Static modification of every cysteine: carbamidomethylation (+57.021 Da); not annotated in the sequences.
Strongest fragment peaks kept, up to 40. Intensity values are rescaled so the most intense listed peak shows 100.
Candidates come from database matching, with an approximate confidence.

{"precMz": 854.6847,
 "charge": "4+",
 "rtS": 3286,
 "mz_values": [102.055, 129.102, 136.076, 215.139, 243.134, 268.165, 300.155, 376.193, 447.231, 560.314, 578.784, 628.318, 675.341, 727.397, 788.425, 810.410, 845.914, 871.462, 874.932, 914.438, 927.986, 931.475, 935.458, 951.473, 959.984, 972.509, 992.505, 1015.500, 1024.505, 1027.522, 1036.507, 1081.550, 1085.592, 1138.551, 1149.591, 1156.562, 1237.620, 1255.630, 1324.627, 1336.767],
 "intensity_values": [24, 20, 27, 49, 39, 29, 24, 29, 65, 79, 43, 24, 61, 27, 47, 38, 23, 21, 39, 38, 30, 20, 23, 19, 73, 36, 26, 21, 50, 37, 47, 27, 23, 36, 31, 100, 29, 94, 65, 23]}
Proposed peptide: ELYLSHNGIEVIEGLENNNKLTM[Oxidation]LDIASNR
Estimated probability: 0.99
Molecular formula: C146H239N41O51S
Error: +0.2 ppm
Intensity explained: 86%
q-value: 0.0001
Protein's organism: Homo sapiens
Observed mass: 3414.710 Da
Stretches of unproven order: E1-L2, Y3-G8, N17-K20, S28-R30
Labelled peaks:
- a1, 102.055
- immonium Y, 136.076
- a2, 215.139
- b2, 243.134
- internal GIE, 300.155
- y3, 376.193
- y4, 447.231
- y5, 560.314
- b10 2+, 578.784
- b11 2+, 628.318
- y6, 675.341
- y7, 788.425
- y14 2+, 810.410
- y8-CH4SO, 871.462
- y15 2+, 874.932
- b8, 914.438
- y17-CH4SO 2+, 927.986
- y16 2+, 931.475
- y8, 935.458
- y17-NH3 2+, 951.473
- y17 2+, 959.984
- y9-CH4SO, 972.509
- y18-CH4SO 2+, 992.505
- y18-H2O 2+, 1015.500
- y18 2+, 1024.505
- b9, 1027.522
- y9, 1036.507
- y10-CH4SO, 1085.592
- b10-H2O, 1138.551
- y10, 1149.591
- b10, 1156.562
- b11-H2O, 1237.620
- b11, 1255.630

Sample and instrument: Species sampled: Homo sapiens. Conditions of this sample: material: right atrium biopsy; clinical group: mitral valve regurgitation; fraction: 3. enzyme=trypsin. Instrument and fragmentation method: Q Exactive, HCD.